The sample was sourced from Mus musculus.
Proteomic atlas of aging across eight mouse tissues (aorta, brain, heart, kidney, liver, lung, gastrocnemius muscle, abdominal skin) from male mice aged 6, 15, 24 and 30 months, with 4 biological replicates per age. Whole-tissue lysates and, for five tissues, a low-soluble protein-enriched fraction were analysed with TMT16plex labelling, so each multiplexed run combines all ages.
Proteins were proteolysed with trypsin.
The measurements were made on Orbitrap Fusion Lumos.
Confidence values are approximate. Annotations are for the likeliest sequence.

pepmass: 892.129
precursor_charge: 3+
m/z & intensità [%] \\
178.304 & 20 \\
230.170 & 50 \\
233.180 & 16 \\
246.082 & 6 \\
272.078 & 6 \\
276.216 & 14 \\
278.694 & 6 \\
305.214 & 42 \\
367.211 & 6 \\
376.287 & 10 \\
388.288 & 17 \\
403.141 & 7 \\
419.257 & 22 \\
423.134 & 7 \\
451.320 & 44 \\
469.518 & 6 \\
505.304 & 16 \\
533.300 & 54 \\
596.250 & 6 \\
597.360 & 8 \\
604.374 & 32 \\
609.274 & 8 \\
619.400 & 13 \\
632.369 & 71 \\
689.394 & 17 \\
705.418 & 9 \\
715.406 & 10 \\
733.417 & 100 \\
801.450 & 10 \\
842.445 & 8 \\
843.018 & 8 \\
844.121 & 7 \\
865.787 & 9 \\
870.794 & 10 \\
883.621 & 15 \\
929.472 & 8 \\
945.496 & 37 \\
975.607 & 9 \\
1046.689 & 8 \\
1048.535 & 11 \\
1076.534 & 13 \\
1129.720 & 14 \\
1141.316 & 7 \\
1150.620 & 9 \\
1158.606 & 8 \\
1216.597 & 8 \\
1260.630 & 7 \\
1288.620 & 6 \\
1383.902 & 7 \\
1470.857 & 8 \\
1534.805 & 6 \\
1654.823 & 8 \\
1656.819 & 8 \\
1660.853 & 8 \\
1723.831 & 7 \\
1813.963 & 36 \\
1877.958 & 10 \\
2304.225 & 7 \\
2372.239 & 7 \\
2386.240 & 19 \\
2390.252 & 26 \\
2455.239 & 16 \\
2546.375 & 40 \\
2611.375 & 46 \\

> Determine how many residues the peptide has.
Length: 14 residues.

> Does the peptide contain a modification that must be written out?
Yes. Modification(s): a TMTpro tag on the N-terminus, oxidation on M8, oxidation on M11, a TMTpro tag on K13 and a TMTpro tag on K14.

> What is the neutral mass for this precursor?
It is 2673.365 Da, since (m/z − 1.00728) × 3 gives that value.

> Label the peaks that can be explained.
- 451.320: y1
- 883.621: y2
- 1046.689: y3
- 597.360: y4²⁺
- 419.257: b1
- 533.300: b2
- 632.369: b3
- 733.417: b4
- 945.496: b6
- 1076.534: b7
- 1129.720: y4-CH4SO
- 1877.958: y10-CH4SO
- 715.406: b4-H2O
- 1288.620: b9-CH4SO
- 505.304: a2
- 604.374: a3
- 705.418: a4
- 1048.535: a7
- 870.794: prec-CH4SO³⁺
- 305.214: whole tag

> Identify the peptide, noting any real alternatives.
[TMTpro]-NNVTPDMM[Oxidation]EEM[Oxidation]YK[TMTpro]K[TMTpro]
Certainty: 0.95
Alternative assignments: none in contention

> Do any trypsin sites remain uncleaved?
The peptide has 1, after K13.